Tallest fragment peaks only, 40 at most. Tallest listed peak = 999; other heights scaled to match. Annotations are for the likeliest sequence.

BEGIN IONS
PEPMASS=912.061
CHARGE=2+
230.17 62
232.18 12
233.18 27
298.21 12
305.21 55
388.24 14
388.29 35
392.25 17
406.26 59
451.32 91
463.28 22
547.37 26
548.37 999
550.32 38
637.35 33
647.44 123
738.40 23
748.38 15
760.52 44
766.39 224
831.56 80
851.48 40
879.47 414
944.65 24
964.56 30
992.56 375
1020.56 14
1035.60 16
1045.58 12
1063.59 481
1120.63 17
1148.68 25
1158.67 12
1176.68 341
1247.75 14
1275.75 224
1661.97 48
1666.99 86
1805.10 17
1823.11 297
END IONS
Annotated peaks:
m/z 548.37: y(2)
m/z 1063.59: b(8)
m/z 879.47: b(6)
m/z 992.56: b(7)
m/z 1176.68: b(9)
m/z 1823.11: p
m/z 766.39: b(5)
m/z 1275.75: b(10)
m/z 647.44: y(3)
m/z 451.32: y(1)
m/z 831.56: y(5)
m/z 406.26: b(1)
m/z 305.21: tag ion
m/z 760.52: y(4)
m/z 851.48: a(6)
m/z 550.32: b(3)
m/z 637.35: b(4)
m/z 964.56: a(7)
m/z 1148.68: a(9)
m/z 944.65: y(6)
m/z 738.40: a(5)
m/z 463.28: b(2)
m/z 1035.60: a(8)
m/z 748.38: b(5)-H2O
m/z 1247.75: a(10)
m/z 1158.67: b(9)-H2O
m/z 298.21: int LIA
m/z 1045.58: b(8)-H2O
Peptide call: (+304.21)-TGSSELIALVPK(+304.21)
Match confidence: secure
Theoretical neutral mass: 1822.1061 Da
Share of listed intensity explained: 92%
Cleavages seen: 11 of 11
Protein match: PDZ and LIM domain protein 5-like (LOC103062788, A0A9F2WB60)
Location: 85-96
Species: Python bivittatus
Observed mass: 1822.107 Da
Stretches of unproven order: none

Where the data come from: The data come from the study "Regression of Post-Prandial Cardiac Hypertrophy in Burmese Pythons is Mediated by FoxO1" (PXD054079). The sample material stems from Python bivittatus. Conditions of this sample: material: heart ventricle tissue; mixed: pooled feeding timepoints (TMT multiplex). Enzymatic digestion was performed using trypsin. The instrument in this experiment was Q Exactive HF-X. Note that fragments of known charge are reported as if singly charged.